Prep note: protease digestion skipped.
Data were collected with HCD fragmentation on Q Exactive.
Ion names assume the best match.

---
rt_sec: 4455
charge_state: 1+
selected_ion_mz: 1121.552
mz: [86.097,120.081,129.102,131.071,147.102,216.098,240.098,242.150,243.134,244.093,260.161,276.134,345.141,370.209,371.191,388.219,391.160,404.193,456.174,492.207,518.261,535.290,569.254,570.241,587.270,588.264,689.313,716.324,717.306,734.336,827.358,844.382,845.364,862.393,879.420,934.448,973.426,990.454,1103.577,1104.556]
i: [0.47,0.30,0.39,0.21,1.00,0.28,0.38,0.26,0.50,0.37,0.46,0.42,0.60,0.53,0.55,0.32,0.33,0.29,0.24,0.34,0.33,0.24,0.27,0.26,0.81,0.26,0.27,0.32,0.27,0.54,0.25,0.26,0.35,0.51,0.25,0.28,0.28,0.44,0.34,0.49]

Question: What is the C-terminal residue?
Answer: Residue: leucine or isoleucine (L/I).

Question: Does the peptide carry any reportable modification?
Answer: No, there is none to report.

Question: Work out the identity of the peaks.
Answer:
mz,ion
260.161,y2 +QL
388.219,y3 +Q
535.290,y4 +F
879.420,y7 +TNE
243.134,b2 +LE
587.270,b5 +TNE
734.336,b6 +F
862.393,b7 +Q
990.454,b8 +Q
242.150,y2-H2O
370.209,y3-H2O
518.261,y4-NH3
569.254,b5-H2O
570.241,b5-NH3
716.324,b6-H2O
717.306,b6-NH3
844.382,b7-H2O
845.364,b7-NH3
973.426,b8-NH3
216.098,internal TN
244.093,internal NE
276.134,internal FQ
345.141,internal ETN
391.160,internal NEF
404.193,internal FQQ
492.207,internal TNEF
86.097,immonium L/I
120.081,immonium F

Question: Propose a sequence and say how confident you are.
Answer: LETNEFQQL (almost certain, 99%)

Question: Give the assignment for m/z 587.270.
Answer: The ion observed at m/z 587.270 is b5. It represents the first 5 residues (LETNE), charge 1+.

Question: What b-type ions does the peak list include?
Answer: b2, b5, b6, b7 and b8.

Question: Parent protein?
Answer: Inhibitor of nuclear factor kappa-B kinase-interacting protein (IKBIP, Q70UQ0), residues 81 to 89.